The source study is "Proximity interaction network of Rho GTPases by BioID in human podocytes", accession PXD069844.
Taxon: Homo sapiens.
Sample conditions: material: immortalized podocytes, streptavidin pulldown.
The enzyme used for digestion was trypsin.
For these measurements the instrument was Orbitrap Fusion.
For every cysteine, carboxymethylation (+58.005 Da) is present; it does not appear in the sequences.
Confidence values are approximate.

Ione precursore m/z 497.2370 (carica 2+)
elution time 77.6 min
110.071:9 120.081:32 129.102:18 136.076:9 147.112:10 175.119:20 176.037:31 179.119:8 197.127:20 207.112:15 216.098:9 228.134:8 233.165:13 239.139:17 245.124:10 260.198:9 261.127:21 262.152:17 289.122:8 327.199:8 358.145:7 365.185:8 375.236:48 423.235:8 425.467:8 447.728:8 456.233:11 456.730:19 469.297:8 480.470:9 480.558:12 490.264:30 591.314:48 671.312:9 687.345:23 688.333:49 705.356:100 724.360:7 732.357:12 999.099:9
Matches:
1. LM(+15.99)QDDISR, near certain
Molecular formula: C39H68N12O16S
Monoisotopic mass: 992.4597 Da
Precursor mass error: -0.2 ppm
Share of listed intensity explained: 23%
Bonds covered: 5 of 7
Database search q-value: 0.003
Protein's organism: Homo sapiens
Measured neutral mass: 992.459 Da
Order not fixed by the main ion series: L1-M2, Q3-D4
Ions assigned:
110.071:9[?] 120.081:32[?] 129.102:18[?] 136.076:9[?] 147.112:10[?] 175.119:20[y1] 176.037:31[?] 179.119:8[?] 197.127:20[b2-CH4SO] 207.112:15[?] 216.098:9[?] 228.134:8[?] 233.165:13[?] 239.139:17[?] 245.124:10[y2-NH3] 260.198:9[?] 261.127:21[b2] 262.152:17[y2] 289.122:8[?] 327.199:8[?] 358.145:7[?] 365.185:8[?] 375.236:48[y3] 423.235:8[?] 425.467:8[?] 447.728:8[?] 456.233:11[?] 456.730:19[?] 469.297:8[?] 480.470:9[?] 480.558:12[?] 490.264:30[y4] 591.314:48[?] 671.312:9[?] 687.345:23[?] 688.333:49[?] 705.356:100[?] 724.360:7[?] 732.357:12[?] 999.099:9[?]